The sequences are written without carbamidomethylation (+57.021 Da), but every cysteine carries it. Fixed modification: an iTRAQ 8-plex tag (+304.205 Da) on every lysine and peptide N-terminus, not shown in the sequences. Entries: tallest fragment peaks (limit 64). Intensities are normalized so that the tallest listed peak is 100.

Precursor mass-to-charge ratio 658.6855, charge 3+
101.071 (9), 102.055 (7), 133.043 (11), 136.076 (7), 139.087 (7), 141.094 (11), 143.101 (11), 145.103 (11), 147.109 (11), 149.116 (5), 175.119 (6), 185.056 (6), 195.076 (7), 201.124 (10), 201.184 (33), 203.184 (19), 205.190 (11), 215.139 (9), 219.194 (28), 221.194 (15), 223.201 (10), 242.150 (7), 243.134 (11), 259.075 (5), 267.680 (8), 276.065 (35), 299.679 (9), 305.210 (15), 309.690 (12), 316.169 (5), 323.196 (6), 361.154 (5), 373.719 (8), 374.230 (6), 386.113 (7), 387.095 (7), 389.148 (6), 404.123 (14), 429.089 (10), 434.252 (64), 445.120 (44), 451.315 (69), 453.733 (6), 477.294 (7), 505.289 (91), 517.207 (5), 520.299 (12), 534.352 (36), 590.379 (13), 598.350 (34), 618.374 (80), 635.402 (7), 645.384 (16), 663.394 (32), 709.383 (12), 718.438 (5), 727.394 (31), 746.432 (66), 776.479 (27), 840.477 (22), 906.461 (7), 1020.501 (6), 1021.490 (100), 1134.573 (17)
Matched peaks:
- 101.07: immonium Q
- 102.06: immonium E
- 133.04: immonium C(cam)
- 215.14: int. LE-CO
- 242.15: int. LQ
- 243.13: int. LE
- 267.68: y2-CH4SO++
- 276.07: int. CD
- 299.68: y2++
- 305.21: intact tag
- 389.15: int. CDI
- 404.12: int. QCD
- 434.25: b1+
- 451.32: y1+
- 505.29: b2+
- 517.21: int. LQCD
- 534.35: y2-CH4SO+
- 590.38: a3+
- 598.35: y2+
- 618.37: b3+
- 663.39: y3-CH4SO+
- 709.38: y3-H2O+
- 718.44: a4+
- 727.39: y3+
- 746.43: b4+
- 776.48: y4-CH4SO+
- 840.48: y4+
- 906.46: b5+
- 1021.49: b6+
- 1134.57: b7+
Hits:
1) EALQCDILEM[Oxidation]K - 0.99
Formula: C70[13C]14H144N20[15N]2O27S2; Precursor error: -3.9 ppm; Explained intensity: 69%; Backbone bonds with an ion: 10 of 10; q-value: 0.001; Protein: GRIP and coiled-coil domain-containing protein 2 (Gcc2, D3ZZL9); Protein positions: 845-855; Residues the ladder does not order: none

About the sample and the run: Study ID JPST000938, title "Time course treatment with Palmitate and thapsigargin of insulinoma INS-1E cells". Taxonomy: Rattus rattus. Conditions of this sample: material: INS-1E insulinoma cells; strain: INS-1E. Peptides were generated by digestion with trypsin. Setup: LTQ Orbitrap Velos, HCD.